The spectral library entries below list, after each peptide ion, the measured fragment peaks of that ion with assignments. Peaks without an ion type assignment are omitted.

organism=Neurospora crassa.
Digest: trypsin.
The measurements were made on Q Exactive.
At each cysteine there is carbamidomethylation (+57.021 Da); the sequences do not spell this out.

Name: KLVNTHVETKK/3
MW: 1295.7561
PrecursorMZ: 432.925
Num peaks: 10
102.056 7 immonium E
110.072 100 immonium H
129.103 95 y1-H2O
130.087 21 y1-NH3
147.113 18 y1
362.206 7 y6-H2O^2
478.765 4 y8^2
505.295 5 y4
604.375 8 y5
741.424 6 y6
Probability correct: 99%

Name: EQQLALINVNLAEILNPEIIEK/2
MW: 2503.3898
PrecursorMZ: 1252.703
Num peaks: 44
101.072 21 immonium Q
129.103 5 y1-H2O
147.113 11 y1
185.129 11 internal LA
212.103 13 internal NP
227.104 24 internal PE
228.135 12 internal IN
240.099 55 b2-H2O
242.151 19 internal QL
243.135 16 internal EI
257.125 29 internal QQ
258.109 23 b2
258.145 13 y2-H2O
276.156 11 y2
298.213 10 internal LAL
313.188 22 internal QLA
314.172 14 internal LAE
340.190 30 internal PEI
341.146 9 internal NPE
341.221 5 internal LIN
368.157 100 b3-H2O
386.169 30 b3
389.239 29 y3
426.275 9 internal QLAL
428.214 13 internal NLAE
441.246 18 internal QQLA
454.230 20 internal LNPE
481.241 55 b4-H2O
499.254 20 b4
502.324 11 y4
552.279 50 b5-H2O
553.270 15 b5-NH3
570.289 31 b5
582.313 11 internal PEIIE
665.365 19 b6-H2O
666.346 10 b6-NH3
683.375 26 b6
728.421 97 y6
796.452 5 b7
842.462 29 y7
955.552 17 y8
1068.622 5 y9
1268.702 5 y11
1495.816 13 y13
Probability correct: 99%